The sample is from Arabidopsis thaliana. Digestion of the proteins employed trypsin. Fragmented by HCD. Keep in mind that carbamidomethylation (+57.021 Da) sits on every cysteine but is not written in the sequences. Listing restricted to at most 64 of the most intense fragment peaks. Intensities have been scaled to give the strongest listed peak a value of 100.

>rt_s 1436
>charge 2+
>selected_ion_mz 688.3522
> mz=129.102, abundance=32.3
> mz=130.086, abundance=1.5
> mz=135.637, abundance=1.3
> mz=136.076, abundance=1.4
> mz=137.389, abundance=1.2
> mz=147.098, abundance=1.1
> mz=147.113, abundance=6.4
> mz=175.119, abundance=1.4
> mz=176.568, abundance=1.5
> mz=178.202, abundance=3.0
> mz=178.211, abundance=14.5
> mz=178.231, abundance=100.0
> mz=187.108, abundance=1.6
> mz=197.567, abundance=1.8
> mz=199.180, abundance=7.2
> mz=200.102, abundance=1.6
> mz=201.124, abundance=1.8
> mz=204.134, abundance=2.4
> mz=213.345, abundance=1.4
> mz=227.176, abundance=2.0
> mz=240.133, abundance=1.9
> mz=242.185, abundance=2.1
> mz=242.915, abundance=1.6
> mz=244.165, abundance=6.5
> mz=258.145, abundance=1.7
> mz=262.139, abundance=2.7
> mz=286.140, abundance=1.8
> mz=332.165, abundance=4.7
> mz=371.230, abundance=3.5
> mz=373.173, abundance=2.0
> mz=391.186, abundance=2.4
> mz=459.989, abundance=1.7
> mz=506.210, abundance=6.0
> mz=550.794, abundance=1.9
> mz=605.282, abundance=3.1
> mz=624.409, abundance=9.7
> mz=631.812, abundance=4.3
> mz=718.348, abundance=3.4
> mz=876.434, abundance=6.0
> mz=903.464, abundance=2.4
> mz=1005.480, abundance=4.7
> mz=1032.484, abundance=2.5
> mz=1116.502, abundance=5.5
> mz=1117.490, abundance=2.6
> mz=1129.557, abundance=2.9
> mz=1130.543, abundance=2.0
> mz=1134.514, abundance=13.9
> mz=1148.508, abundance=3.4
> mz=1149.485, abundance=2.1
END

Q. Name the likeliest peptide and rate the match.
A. {"IKEEGTLVDEDK": 0.99}

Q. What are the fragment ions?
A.
* 147.113 = y1
* 262.139 = y2
* 391.186 = y3
* 506.210 = y4
* 605.282 = y5
* 718.348 = y6
* 876.434 = y8
* 1005.480 = y9
* 1134.514 = y10
* 631.812 = y11²⁺
* 242.185 = b2
* 371.230 = b3
* 129.102 = y1-H2O
* 130.086 = y1-NH3
* 373.173 = y3-H2O
* 1116.502 = y10-H2O
* 1117.490 = y10-NH3

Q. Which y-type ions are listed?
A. y1, y2, y3, y4, y5, y6, y8, y9, y10 and y11.

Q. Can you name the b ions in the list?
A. b2 and b3.